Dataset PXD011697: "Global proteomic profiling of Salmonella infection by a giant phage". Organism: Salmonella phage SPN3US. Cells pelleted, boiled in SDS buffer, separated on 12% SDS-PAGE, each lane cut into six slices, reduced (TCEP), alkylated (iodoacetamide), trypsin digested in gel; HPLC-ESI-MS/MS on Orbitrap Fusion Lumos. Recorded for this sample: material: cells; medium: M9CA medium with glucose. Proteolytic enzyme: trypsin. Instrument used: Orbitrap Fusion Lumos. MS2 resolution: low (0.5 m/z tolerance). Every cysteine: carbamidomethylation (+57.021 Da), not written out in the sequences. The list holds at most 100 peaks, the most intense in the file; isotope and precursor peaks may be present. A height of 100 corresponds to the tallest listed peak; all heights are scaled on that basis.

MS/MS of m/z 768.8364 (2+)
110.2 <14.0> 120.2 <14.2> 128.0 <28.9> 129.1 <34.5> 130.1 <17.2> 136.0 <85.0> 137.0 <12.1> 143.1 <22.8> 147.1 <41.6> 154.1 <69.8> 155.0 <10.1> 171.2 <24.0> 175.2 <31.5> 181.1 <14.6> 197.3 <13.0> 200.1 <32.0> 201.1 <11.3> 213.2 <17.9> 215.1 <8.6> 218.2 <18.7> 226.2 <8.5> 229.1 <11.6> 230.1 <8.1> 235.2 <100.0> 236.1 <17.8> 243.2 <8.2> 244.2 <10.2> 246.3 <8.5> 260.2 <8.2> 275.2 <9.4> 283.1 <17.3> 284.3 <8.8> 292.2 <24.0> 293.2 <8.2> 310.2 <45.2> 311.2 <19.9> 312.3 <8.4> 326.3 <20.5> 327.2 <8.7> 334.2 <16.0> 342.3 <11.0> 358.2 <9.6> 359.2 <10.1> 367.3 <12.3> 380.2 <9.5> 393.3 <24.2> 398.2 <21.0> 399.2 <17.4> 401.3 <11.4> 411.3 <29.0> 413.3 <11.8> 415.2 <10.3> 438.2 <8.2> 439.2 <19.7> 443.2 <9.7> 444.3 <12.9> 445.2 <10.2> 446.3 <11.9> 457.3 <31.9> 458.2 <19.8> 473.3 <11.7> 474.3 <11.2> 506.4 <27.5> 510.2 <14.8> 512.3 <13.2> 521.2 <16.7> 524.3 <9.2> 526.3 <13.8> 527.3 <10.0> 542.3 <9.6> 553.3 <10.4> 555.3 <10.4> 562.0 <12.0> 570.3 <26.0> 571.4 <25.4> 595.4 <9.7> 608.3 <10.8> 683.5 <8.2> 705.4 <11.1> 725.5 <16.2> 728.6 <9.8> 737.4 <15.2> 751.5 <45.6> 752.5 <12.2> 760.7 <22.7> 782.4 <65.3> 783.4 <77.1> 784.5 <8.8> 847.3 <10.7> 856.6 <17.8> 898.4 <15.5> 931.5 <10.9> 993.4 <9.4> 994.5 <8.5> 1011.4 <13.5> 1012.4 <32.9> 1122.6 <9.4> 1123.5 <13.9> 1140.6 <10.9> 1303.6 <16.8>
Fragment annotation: immonium F (120.2); y1-H2O (129.1); immonium Y (136.0); y1 (147.1); b2 (235.2); y2-H2O (292.2); y2 (310.2); b3-H2O (380.2); b3 (398.2); y3 (457.3); y8^2+ (506.4); b4 (526.3); y4-NH3 (553.3); y4 (570.3); y11^2+ (725.5); y6 (782.4); y8 (1011.4)
Best candidate: SM[+15.9949]YQNDPDLFYK
Estimated probability: 0.99
PTMs: oxidation on M2; Elemental formula: C69H97N15O23S; Cleavages seen: 9 of 11; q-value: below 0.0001; Precursor neutral mass: 1535.658 Da